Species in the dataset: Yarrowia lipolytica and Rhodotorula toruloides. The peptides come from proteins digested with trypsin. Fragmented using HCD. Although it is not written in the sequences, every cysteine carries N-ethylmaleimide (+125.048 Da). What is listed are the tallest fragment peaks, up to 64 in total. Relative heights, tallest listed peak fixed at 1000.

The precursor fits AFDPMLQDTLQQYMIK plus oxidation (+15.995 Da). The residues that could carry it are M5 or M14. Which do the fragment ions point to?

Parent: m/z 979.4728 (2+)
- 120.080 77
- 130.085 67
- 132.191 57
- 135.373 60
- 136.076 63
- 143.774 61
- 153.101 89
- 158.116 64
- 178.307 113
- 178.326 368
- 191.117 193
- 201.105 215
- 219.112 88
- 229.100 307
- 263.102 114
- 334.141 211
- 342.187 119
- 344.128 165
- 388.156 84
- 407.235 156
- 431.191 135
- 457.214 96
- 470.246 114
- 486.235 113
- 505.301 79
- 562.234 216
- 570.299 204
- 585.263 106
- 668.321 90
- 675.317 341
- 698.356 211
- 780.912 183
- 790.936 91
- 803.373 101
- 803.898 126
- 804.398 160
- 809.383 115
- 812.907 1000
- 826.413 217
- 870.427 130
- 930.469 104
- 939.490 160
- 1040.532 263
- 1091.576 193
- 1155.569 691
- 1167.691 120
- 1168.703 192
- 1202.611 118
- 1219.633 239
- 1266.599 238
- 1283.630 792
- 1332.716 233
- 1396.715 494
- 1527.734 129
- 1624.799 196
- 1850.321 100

M14 accounts for y9 at 1155.569, y10 at 1283.630 and y11 at 1396.715, which M5 cannot do. Site = M14; peptide = AFDPMLQDTLQQYM[+15.9949]IK.

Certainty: near certain
Ions assigned: 407.24 -> y3 +M[+15.9949]IK, 570.30 -> y4 +Y, 698.36 -> y5 +Q, 826.41 -> y6 +Q, 939.49 -> y7 +L, 1040.53 -> y8 +T, 1155.57 -> y9 +D, 1283.63 -> y10 +Q, 1396.72 -> y11 +L, 1527.73 -> y12 +M, 1624.80 -> y13 +P, 812.91 -> y13++, 870.43 -> y14++ +D, 219.11 -> b2 +AF, 334.14 -> b3 +D, 431.19 -> b4 +P, 562.23 -> b5 +M, 675.32 -> b6 +L, 803.37 -> b7 +Q, 130.09 -> y1-NH3, 809.38 -> y6-NH3, 1091.58 -> y9-CH4SO, 1219.63 -> y10-CH4SO, 1266.60 -> y10-NH3, 1332.72 -> y11-CH4SO, 780.91 -> y13-CH4SO++, 803.90 -> y13-H2O++, 804.40 -> y13-NH3++, 201.11 -> b2-H2O, 191.12 -> a2, 229.10 -> int(PM), 263.10 -> int(FD), 342.19 -> int(PML), 344.13 -> int(DPM), 457.21 -> int(DPML), 470.25 -> int(PMLQ), 120.08 -> immonium F, 136.08 -> immonium Y